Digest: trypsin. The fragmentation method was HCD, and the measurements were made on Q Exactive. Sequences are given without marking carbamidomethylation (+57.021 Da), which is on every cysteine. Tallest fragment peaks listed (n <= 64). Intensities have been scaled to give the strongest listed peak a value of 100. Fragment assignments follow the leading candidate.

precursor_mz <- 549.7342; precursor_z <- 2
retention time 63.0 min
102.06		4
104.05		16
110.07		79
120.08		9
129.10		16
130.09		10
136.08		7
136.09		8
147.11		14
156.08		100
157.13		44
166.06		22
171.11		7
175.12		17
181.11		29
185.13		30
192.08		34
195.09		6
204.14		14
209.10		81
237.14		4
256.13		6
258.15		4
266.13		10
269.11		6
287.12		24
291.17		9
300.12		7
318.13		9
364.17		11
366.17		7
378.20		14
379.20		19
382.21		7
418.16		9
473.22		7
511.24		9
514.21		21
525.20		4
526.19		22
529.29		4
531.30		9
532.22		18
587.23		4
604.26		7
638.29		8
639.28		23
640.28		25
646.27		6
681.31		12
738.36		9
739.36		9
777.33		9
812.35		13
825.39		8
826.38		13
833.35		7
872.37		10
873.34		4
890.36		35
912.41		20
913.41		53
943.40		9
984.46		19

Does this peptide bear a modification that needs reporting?
No modifications to list.

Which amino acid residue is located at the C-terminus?
Histidine, symbol H.

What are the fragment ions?
156.08 -> y1 | 287.12 -> y2 | 418.16 -> y3 | 833.35 -> y7 | 890.36 -> y8 | 514.21 -> y9++ | 209.10 -> b2 | 266.13 -> b3 | 681.31 -> b7 | 812.35 -> b8 | 943.40 -> b9 | 269.11 -> y2-H2O | 873.34 -> y8-NH3 | 181.11 -> a2 | 195.09 -> internal HG | 104.05 -> M immonium | 110.07 -> H immonium | 120.08 -> F immonium

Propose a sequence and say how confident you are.
AHGGPNFMMH
Reliability: 99%

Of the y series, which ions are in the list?
y1, y2, y3, y7, y8 and y9.

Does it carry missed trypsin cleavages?
None were missed.

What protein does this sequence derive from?
CCR4-NOT transcription complex subunit 1 (CNOT1, A5YKK6, Homo sapiens), residues 1824 to 1833 (shared; other genes: 5).

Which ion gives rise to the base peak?
You are looking at y1 at m/z 156.08, which corresponds to the last residue (H), charge 1+.